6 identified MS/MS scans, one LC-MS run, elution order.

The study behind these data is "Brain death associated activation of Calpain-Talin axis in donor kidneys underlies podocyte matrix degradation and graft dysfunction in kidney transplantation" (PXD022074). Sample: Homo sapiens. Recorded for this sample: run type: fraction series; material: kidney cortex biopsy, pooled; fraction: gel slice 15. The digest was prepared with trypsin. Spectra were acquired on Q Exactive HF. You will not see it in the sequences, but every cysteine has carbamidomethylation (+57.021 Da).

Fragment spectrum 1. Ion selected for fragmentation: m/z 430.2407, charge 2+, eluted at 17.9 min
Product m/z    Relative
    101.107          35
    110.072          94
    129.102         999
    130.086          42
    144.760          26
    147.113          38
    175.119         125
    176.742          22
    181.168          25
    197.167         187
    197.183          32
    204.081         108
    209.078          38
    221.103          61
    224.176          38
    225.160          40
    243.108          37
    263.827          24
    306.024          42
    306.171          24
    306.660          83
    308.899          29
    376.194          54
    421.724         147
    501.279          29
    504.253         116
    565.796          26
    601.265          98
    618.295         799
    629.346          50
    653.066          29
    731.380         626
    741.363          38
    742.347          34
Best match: KLNQNSR 0.99
Labelled peaks: 618.295 (y5) | 731.380 (y6) | 421.724 (prec-NH3^2+) | 175.119 (y1) | 504.253 (y4) | 601.265 (y5-NH3) | 376.194 (y3) | 225.160 (b2-NH3) | 224.176 (b2-H2O) | 243.108 (internal NQ) | 101.107 (a1)

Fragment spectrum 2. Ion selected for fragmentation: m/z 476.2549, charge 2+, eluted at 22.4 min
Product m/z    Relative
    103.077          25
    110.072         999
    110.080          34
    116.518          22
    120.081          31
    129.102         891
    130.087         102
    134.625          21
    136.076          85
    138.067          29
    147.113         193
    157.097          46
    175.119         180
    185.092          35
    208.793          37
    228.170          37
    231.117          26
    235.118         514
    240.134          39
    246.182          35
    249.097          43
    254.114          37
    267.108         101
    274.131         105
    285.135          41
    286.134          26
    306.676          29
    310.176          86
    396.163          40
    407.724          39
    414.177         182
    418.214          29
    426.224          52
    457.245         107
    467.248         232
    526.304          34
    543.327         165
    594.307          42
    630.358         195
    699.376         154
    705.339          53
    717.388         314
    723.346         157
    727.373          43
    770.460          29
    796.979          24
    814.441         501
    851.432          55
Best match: HPSSPSALR 0.99
Labelled peaks: 110.072 (Imm-H) | 235.118 (b2) | 814.441 (y8) | 717.388 (y7) | 467.248 (prec-H2O^2+) | 630.358 (y6) | 175.119 (y1) | 543.327 (y5) | 699.376 (y7-H2O) | 157.097 (internal PS-CO) | 407.724 (y8^2+) | 185.092 (internal PS) | 306.676 (y6-H2O^2+)

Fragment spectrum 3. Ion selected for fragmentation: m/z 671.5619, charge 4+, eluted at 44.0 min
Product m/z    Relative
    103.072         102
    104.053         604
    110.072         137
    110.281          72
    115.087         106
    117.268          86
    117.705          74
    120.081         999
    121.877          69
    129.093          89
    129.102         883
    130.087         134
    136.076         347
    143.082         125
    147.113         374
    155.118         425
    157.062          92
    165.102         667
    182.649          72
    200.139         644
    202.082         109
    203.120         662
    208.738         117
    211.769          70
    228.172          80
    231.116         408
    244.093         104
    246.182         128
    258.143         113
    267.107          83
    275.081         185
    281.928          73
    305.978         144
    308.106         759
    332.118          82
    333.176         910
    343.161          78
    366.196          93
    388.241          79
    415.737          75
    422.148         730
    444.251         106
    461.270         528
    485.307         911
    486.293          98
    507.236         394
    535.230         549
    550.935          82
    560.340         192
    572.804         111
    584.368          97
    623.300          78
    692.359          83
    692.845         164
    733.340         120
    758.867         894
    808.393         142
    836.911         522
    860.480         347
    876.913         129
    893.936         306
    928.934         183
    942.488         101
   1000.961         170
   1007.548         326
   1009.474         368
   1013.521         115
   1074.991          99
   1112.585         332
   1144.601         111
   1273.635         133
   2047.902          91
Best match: FCNIMGSSNGVDQEHFSNVVKGEK 0.99
Labelled peaks: 120.081 (Imm-F) | 333.176 (y3) | 758.867 (y13^2+) | 129.102 (y1-H2O) | 308.106 (b2) | 422.148 (b3) | 104.053 (Imm-M) | 535.230 (b4) | 461.270 (y4) | 836.911 (y15^2+) | 507.236 (a4) | 147.113 (y1) | 1009.474 (y19^2+) | 860.480 (y8) | 1007.548 (y9) | 893.936 (y16^2+) | 560.340 (y5) | 275.081 (internal CN) | 928.934 (y17-NH3^2+) | 1000.961 (y19-NH3^2+) | 692.845 (y12-NH3^2+) | 808.393 (y14^2+) | 110.072 (Imm-H) | 130.087 (y1-NH3) | 1273.635 (y11) | 258.143 (y2-H2O) | 572.804 (y10^2+) | 1144.601 (y10) | 202.082 (internal SN) | 444.251 (y4-NH3) | 244.093 (internal DQ) | 1074.991 (y20^2+) | 692.359 (y12-H2O^2+) | 267.107 (internal EH) | 343.161 (internal VDQ)

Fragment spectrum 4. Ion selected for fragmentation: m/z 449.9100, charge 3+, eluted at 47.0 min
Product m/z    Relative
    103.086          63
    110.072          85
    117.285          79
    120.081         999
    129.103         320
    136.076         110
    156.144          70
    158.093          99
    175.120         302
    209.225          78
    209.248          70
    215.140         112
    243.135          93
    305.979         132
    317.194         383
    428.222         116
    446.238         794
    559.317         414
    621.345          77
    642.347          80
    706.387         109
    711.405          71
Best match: EAKELAFLEAAR 0.90
Labelled peaks: 120.081 (Imm-F) | 446.238 (y4) | 559.317 (y5) | 317.194 (y3) | 175.120 (y1) | 428.222 (y4-H2O) | 215.140 (internal EL-CO) | 706.387 (y6) | 158.093 (y1-NH3) | 243.135 (internal EL) | 642.347 (b6)

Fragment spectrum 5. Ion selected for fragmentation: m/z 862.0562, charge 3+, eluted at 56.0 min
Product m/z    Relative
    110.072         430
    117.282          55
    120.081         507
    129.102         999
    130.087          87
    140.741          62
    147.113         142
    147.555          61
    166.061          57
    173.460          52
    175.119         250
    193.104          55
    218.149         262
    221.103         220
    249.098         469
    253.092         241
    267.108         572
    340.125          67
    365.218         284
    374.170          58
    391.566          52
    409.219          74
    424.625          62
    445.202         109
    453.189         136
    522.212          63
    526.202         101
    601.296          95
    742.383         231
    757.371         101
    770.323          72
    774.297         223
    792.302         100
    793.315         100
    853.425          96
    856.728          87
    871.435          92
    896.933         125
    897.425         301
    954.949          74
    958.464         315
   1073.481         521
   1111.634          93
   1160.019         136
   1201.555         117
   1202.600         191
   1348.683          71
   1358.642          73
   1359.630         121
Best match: EHWSHDPFEAFKDSEGYIYAR 0.99
Labelled peaks: 267.108 (b2) | 1073.481 (y9) | 120.081 (Imm-F) | 249.098 (b2-H2O) | 110.072 (Imm-H) | 958.464 (y8) | 175.119 (y1) | 253.092 (internal HD) | 742.383 (y6) | 774.297 (b6-H2O) | 453.189 (b3) | 896.933 (y15^2+) | 526.202 (internal WSHD) | 792.302 (b6) | 853.425 (y7-H2O) | 601.296 (y10^2+) | 871.435 (y7) | 409.219 (y3) | 340.125 (internal SHD) | 522.212 (b4-H2O) | 374.170 (internal PFE)

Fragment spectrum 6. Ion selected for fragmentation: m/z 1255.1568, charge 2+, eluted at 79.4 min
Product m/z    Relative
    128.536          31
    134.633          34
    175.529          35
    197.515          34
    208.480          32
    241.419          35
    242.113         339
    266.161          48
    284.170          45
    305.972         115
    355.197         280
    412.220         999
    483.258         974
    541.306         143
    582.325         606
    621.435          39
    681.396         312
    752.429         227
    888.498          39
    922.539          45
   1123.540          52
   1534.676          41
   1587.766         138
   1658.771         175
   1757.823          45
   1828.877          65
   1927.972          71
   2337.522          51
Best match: (ac)-AQLGAVVAVASSFFCASLFSAVHK 0.90
Labelled peaks: 412.220 (b4) | 483.258 (b5) | 582.325 (b6) | 242.113 (b2) | 681.396 (b7) | 355.197 (b3) | 752.429 (b8) | 1658.771 (y15) | 541.306 (y5) | 1587.766 (y14) | 1927.972 (y18) | 1828.877 (y17) | 266.161 (y2-H2O) | 284.170 (y2) | 922.539 (b10) | 888.498 (y8)